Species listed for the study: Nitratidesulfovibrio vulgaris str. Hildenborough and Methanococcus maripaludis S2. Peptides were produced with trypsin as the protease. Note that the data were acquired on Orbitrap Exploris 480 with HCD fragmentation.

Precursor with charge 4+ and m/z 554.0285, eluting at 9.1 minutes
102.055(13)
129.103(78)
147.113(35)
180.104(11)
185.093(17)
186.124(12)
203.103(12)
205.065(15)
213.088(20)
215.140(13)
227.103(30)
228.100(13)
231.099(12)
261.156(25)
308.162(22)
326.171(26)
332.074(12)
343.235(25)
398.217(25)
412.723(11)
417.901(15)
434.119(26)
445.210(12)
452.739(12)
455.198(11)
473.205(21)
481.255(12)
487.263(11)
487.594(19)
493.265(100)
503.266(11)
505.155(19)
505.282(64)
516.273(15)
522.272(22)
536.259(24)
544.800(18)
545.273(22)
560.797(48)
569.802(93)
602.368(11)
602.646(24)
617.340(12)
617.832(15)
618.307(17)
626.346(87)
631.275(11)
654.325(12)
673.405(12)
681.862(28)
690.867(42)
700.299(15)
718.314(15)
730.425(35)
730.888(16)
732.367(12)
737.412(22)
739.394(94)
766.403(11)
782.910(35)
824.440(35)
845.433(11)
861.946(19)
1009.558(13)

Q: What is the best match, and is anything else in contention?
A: ETIM(+15.99)GTSPEIEGKSPNKHNK
Assignment confidence: near certain

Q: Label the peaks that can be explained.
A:
a1: 102.055
y1-H2O: 129.103
y1: 147.113
int SP: 185.093
int GK: 186.124
a2: 203.103
int M(+15.99)G: 205.065
b2-H2O: 213.088
int TI: 215.140
int PE: 227.103
b2: 231.099
y2: 261.156
b3-H2O: 326.171
y3: 398.217
y7^2: 412.723
y11^3: 417.901
b4-H2O: 473.205
y13^3: 493.265
y9^2: 505.282
y14^3: 522.272
y10-H2O^2: 560.797
y10^2: 569.802
y11-H2O^2: 617.340
y11-NH3^2: 617.832
y11^2: 626.346
b6-H2O: 631.275
y12-H2O^2: 681.862
y12^2: 690.867
b7-H2O: 718.314
y13-NH3^2: 730.888
y6: 737.412
y13^2: 739.394
y14^2: 782.910
y7: 824.440
y16^2: 861.946
y9: 1009.558

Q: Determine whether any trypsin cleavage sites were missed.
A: Missed sites: 2, after K13 and K17.

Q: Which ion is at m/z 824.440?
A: The peak at m/z 824.440 is y7: the last 7 residues (SPNKHNK), charge 1+.

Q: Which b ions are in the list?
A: b2.